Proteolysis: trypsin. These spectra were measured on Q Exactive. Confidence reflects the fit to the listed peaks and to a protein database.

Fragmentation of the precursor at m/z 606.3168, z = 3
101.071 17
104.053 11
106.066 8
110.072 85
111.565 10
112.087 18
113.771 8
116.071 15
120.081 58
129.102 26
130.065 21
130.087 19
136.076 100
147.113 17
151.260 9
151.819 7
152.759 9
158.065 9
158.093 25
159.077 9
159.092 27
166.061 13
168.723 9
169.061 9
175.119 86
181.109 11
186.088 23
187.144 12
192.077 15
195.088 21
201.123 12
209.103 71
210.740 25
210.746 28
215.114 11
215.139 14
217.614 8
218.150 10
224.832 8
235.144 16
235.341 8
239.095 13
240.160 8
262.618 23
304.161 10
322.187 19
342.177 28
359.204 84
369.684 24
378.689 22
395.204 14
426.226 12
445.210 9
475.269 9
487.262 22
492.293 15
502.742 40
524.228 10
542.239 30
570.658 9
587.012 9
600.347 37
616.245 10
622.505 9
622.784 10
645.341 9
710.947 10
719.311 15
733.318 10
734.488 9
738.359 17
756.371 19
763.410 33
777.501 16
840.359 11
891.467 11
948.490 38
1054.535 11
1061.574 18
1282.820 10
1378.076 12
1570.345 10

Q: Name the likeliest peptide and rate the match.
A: {"HGVTM(ox)LTLGQYLQPSR": "99%"}

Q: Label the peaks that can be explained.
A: Imm-Q 101.07; Imm-M 104.05; Imm-H 110.07; Imm-R-NH3 112.09; Imm-Y 136.08; y1-NH3 158.09; y1 175.12; GQ internal 186.09; LT-CO internal 187.14; b2 195.09; VT internal 201.12; LT internal 215.14; b5-H2O++ 262.62; y3-NH3 342.18; y3 359.20; b7-H2O++ 369.68; b7++ 378.69; b4 395.20; b8-H2O++ 426.23; y4 487.26; b5-H2O 524.23; b5 542.24; y5 600.35; b7-H2O 738.36; b7 756.37; y6 763.41; y7 891.47; y8 948.49; b10 1054.54; y9 1061.57

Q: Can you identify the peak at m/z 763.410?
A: Peak m/z 763.410 -> y6: the last 6 residues (YLQPSR), charge 1+.

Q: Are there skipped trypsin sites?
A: Missed cleavages: none.

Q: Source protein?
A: Lipoyl synthase (lipA, P60718), residues 255 to 270.

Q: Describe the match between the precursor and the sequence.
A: The calculated m/z is 606.3173, so the error is -0.9 ppm.